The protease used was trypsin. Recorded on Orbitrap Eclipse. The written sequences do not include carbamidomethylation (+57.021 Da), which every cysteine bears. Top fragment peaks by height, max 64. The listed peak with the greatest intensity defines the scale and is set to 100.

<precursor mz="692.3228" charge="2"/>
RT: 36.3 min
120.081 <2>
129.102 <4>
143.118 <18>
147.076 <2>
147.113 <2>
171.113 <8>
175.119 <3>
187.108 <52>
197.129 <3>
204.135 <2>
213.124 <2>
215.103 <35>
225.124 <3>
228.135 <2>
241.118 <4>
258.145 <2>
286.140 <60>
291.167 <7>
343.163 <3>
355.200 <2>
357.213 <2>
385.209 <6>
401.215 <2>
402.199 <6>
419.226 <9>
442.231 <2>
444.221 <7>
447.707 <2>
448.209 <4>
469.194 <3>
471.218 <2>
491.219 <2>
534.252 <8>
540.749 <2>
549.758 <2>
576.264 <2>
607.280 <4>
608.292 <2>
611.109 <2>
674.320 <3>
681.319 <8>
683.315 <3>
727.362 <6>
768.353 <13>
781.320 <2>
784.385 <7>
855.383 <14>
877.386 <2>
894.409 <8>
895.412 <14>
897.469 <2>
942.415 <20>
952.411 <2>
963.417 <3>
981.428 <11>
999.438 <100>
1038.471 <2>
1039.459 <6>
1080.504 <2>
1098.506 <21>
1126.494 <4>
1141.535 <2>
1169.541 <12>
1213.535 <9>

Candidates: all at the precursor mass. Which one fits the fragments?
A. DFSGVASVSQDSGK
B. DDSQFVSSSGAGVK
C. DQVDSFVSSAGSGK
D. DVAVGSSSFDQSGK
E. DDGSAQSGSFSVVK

Which one? D, DVAVGSSSFDQSGK.

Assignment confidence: 0.99
What each peak is: 999.438 y10 | 286.140 b3 | 187.108 a2 | 215.103 b2 | 1098.506 y11 | 942.415 y9 | 143.118 int. VA-28 | 855.383 y8 | 768.353 y7 | 1169.541 y12 | 981.428 y10-18 | 419.226 y4 | 171.113 int. VA | 681.319 y6 | 534.252 y5 | 291.167 y3 | 402.199 y4-17 | 385.209 b4 | 129.102 y1-18 | 683.315 parent-18(2+) | 491.219 y10-18(2+) | 204.135 y2 | 357.213 a4 | 1080.504 y11-18 | 228.135 int. AVG | 258.145 a3 | 540.749 y11-18(2+) | 442.231 b5 | 120.081 Imm-F | 549.758 y11(2+) | 401.215 y4-18 | 147.113 y1